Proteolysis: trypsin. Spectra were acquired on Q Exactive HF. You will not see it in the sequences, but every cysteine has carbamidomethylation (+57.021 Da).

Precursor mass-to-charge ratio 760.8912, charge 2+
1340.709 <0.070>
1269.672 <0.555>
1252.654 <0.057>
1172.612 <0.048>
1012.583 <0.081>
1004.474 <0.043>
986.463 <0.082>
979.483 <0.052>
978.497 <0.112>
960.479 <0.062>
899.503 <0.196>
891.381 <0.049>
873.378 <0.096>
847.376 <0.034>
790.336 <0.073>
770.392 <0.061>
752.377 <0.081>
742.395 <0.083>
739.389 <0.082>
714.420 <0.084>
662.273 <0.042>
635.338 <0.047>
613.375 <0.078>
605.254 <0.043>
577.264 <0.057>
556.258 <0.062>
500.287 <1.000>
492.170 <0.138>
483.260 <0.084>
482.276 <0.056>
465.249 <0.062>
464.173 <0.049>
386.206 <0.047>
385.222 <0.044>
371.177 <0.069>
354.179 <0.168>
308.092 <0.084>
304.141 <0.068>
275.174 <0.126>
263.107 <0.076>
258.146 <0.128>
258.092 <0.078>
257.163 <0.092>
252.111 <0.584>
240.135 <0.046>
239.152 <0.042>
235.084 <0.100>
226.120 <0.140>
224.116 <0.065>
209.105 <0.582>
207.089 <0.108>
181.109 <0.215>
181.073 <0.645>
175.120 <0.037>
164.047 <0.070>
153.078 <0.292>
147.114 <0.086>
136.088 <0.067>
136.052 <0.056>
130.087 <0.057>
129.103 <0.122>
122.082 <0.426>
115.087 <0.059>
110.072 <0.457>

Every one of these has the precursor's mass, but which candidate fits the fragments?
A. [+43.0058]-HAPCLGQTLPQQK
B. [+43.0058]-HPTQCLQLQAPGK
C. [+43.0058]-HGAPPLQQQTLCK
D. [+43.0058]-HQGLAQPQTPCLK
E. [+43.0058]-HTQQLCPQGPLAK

Answer: A
A count of matched b and y ions gives 13 for A, 5 for B, 3 for C, 4 for D and 4 for E.

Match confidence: 0.90
Marked peaks: [(147.114, "y1 +K"), (275.174, "y2 +Q"), (500.287, "y4 +PQ"), (613.375, "y5 +L"), (714.420, "y6 +T"), (899.503, "y8 +GQ"), (1012.583, "y9 +L"), (1172.612, "y10 +C"), (1269.672, "y11 +P"), (635.338, "y11(2+)"), (1340.709, "y12 +A"), (181.073, "b1 +[+43.0058]-H"), (252.111, "b2 +A"), (129.103, "y1-H2O"), (130.087, "y1-NH3"), (257.163, "y2-H2O"), (258.146, "y2-NH3"), (385.222, "y3-H2O"), (386.206, "y3-NH3"), (482.276, "y4-H2O"), (483.260, "y4-NH3"), (1252.654, "y11-NH3"), (790.336, "b7-NH3"), (891.381, "b8-NH3"), (1004.474, "b9-NH3"), (153.078, "a1"), (224.116, "a2"), (752.377, "precursor-NH3(2+)"), (226.120, "internal PQ"), (258.092, "internal PC"), (354.179, "internal PQQ"), (371.177, "internal PCL"), (556.258, "internal PCLGQ"), (110.072, "immonium H")]